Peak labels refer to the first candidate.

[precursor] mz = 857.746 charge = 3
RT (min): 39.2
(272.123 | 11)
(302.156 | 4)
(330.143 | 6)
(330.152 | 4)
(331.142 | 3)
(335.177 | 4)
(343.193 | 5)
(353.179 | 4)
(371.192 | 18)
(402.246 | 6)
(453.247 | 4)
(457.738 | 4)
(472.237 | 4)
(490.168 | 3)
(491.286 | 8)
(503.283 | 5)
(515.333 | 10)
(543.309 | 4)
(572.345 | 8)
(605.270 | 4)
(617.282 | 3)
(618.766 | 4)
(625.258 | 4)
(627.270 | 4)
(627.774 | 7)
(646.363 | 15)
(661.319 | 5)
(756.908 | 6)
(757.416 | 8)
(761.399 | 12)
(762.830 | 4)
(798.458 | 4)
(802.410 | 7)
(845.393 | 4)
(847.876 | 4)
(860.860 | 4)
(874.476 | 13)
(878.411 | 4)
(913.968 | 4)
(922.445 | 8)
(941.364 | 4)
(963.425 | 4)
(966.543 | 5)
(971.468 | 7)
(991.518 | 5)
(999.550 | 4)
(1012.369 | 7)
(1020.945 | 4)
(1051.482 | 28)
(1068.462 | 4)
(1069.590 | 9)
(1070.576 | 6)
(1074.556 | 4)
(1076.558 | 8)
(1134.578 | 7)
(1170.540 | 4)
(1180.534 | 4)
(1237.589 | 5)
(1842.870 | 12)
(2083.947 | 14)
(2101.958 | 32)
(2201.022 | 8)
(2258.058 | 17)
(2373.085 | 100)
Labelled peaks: [(272.123, "internal-VDG"), (353.179, "b4-H2O"), (371.192, "b4"), (402.246, "y4"), (515.333, "y5"), (618.766, "b12-H2O++"), (627.774, "b12++"), (646.363, "y6"), (761.399, "y7"), (874.476, "y8"), (963.425, "b19++"), (971.468, "y19++"), (1051.482, "y20++"), (1076.558, "y10"), (1842.870, "y18"), (2083.947, "y20-H2O"), (2101.958, "y20"), (2201.022, "y21"), (2258.058, "y22"), (2373.085, "y23")]
Hits:
1) VVDGVC[+57.0215]VDDHGTLAGSDLDMIGAVR: 99%
Modified residues: carbamidomethylation on C6
Molecular formula: C106H175N31O39S2
Calculated monoisotopic mass: 2570.2105 Da
Explained intensity: 61%
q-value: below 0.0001
Precursor neutral mass: 2570.216 Da
Order not fixed by the main ion series: D8-T12, L13-G15, S16-D17, G22-R25

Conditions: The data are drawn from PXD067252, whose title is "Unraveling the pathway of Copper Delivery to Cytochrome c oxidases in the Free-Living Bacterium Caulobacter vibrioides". The sample material stems from Caulobacter vibrioides NA1000. Proteolytic enzyme: trypsin. Run on timsTOF Pro.